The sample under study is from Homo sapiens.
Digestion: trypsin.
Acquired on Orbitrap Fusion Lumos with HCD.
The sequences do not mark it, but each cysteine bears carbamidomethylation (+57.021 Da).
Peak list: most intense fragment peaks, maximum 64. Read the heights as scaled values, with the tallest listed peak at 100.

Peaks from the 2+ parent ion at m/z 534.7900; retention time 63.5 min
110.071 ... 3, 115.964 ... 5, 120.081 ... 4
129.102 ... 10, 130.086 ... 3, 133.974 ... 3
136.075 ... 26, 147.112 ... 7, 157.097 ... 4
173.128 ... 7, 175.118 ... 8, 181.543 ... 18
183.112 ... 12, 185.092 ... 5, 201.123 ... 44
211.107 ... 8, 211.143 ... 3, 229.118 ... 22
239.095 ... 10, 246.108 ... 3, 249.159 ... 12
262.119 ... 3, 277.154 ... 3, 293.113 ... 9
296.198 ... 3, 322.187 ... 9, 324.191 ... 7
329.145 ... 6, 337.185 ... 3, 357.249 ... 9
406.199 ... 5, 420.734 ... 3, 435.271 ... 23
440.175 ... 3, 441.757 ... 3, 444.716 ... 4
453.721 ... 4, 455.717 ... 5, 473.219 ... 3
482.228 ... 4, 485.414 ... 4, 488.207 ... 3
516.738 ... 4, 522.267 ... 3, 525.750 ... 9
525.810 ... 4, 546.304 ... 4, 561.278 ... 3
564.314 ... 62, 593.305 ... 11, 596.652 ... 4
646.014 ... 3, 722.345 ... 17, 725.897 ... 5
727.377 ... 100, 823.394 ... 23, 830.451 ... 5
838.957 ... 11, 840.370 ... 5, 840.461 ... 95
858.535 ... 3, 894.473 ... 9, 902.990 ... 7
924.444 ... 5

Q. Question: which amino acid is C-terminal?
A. That is arginine (R).

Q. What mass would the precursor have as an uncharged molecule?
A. Using (m/z − 1.00728) × 2, the mass is 1067.565 Da.

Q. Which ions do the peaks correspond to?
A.
175.12,y1+ +R
322.19,y2+ +F
435.27,y3+ +I
564.31,y4+ +E
727.38,y5+ +Y
840.46,y6+ +L
420.73,y6++
229.12,b2+ +EV
546.30,y4-H2O+
211.11,b2-H2O+
324.19,b3-H2O+
201.12,a2+
249.16,int. LY-CO
277.15,int. LY
293.11,int. YE
406.20,int. LYE
120.08,imm. F
136.08,imm. Y

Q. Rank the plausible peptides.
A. {"EVLYEIFR": "99%"}